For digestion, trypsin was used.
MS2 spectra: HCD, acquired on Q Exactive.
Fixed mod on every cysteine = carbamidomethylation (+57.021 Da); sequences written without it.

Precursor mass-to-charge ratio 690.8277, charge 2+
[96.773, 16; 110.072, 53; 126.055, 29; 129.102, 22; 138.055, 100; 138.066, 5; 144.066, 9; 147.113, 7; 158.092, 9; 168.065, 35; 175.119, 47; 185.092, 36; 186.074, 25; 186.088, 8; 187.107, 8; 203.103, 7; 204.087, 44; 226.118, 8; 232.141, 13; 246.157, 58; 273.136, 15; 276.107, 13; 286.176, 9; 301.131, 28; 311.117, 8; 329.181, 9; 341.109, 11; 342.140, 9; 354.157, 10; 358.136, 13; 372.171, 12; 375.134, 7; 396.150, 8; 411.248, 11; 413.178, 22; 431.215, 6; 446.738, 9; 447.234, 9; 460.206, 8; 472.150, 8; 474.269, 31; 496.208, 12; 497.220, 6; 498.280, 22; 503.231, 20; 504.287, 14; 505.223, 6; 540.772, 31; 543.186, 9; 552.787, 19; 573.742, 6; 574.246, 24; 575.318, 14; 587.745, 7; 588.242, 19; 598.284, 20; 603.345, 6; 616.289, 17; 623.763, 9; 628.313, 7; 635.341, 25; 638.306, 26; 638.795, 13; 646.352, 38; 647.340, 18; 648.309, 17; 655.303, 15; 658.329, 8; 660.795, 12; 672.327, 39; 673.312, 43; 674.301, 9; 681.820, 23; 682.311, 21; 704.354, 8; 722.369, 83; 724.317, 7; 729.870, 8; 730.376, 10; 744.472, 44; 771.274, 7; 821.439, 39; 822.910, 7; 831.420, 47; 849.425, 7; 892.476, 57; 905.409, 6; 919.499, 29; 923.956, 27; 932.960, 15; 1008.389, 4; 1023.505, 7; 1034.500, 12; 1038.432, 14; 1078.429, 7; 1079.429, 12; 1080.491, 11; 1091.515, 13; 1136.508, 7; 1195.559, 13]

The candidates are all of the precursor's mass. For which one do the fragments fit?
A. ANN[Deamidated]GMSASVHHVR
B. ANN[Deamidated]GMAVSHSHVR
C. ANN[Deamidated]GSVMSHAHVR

Option B, ANN[Deamidated]GMAVSHSHVR.

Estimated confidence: confident, 99%
Ion assignments:
H immonium 110.072
a2 158.092
y1 175.119
b2 186.088
b4-NH3 341.109
b4 358.136
internal N[Deamidated]GMA 375.134
y3 411.248
y8^2+ 446.738
b5-NH3 472.150
y4 498.280
y10^2+ 540.772
b6-NH3 543.186
y11^2+ 598.284
y5 635.341
y12^2+ 655.303
prec-H2O^2+ 681.820
prec-NH3^2+ 682.311
y6-H2O 704.354
y6 722.369
y7 821.439
y8 892.476
y9 1023.505
y11 1195.559